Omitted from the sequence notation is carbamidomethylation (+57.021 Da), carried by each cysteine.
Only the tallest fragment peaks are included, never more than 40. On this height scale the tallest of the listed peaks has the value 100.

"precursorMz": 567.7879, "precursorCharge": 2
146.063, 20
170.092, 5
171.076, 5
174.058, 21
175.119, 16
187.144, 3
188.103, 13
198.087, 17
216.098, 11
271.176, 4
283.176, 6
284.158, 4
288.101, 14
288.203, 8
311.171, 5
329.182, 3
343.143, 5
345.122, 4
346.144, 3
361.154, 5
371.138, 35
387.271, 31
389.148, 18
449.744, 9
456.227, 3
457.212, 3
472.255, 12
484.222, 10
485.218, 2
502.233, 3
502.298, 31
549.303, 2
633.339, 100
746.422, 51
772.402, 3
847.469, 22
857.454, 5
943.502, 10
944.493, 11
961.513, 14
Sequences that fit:
1) (+42.01)-MNTLMDVLR | 0.99
Molecular formula: C47H83N13O15S2
Mass error: +3.5 ppm
Cleavages seen: 8 of 8
Neutral mass: 1133.561 Da
Assignments:
| m/z | ion |
|---|---|
| 146.063 | a1+ |
| 174.058 | b1+ |
| 175.119 | y1+ |
| 188.103 | int(NT-CO) |
| 198.087 | int(NT-H2O) |
| 216.098 | int(NT) |
| 271.176 | y2-NH3+ |
| 288.101 | b2+ |
| 288.203 | y2+ |
| 311.171 | int(NTL-H2O) |
| 329.182 | int(NTL) |
| 346.144 | int(MDV) |
| 361.154 | a3+ |
| 371.138 | b3-H2O+ |
| 387.271 | y3+ |
| 389.148 | b3+ |
| 472.255 | y8-H2O++ |
| 484.222 | b4-H2O+ |
| 502.233 | b4+ |
| 502.298 | y4+ |
| 633.339 | y5+ |
| 746.422 | y6+ |
| 847.469 | y7+ |
| 943.502 | y8-H2O+ |
| 944.493 | y8-NH3+ |
| 961.513 | y8+ |

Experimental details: Organism(s): Homo sapiens. Fragmentation used: HCD.